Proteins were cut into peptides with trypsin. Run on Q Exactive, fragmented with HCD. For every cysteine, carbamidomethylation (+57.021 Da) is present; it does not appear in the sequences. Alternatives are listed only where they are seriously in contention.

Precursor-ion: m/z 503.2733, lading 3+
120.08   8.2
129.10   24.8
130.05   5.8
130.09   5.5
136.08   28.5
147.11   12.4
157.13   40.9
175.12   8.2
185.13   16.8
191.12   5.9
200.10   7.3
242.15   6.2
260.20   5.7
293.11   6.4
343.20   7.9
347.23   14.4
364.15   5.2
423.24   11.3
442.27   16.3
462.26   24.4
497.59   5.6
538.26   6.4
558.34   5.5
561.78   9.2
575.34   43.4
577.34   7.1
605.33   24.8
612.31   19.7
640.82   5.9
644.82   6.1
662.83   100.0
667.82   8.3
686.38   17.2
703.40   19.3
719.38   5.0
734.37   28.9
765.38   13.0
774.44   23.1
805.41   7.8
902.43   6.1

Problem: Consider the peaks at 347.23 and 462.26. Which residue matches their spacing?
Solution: Gap 115.03: aspartate (D), residue mass 115.03.

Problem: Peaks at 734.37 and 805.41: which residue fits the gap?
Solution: The observed gap, 71.04, agrees with the residue mass of alanine (A), 71.04.

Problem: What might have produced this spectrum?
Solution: KIAEYEAQIDSLK (0.99)

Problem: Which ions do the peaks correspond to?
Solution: 147.11 -> y(1); 260.20 -> y(2); 347.23 -> y(3); 462.26 -> y(4); 575.34 -> y(5); 703.40 -> y(6); 774.44 -> y(7); 442.27 -> b(4); 605.33 -> b(5); 734.37 -> b(6); 805.41 -> b(7); 129.10 -> y(1)-H2O; 130.09 -> y(1)-NH3; 686.38 -> y(6)-NH3; 343.20 -> y(6)-H2O++; 577.34 -> a(5); 497.59 -> parent-NH3+++; 157.13 -> internal-IA-CO; 185.13 -> internal-IA; 200.10 -> internal-AQ; 242.15 -> internal-QI; 293.11 -> internal-EY; 364.15 -> internal-AEY; 136.08 -> immonium Y

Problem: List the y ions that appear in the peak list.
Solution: y1, y2, y3, y4, y5, y6 and y7.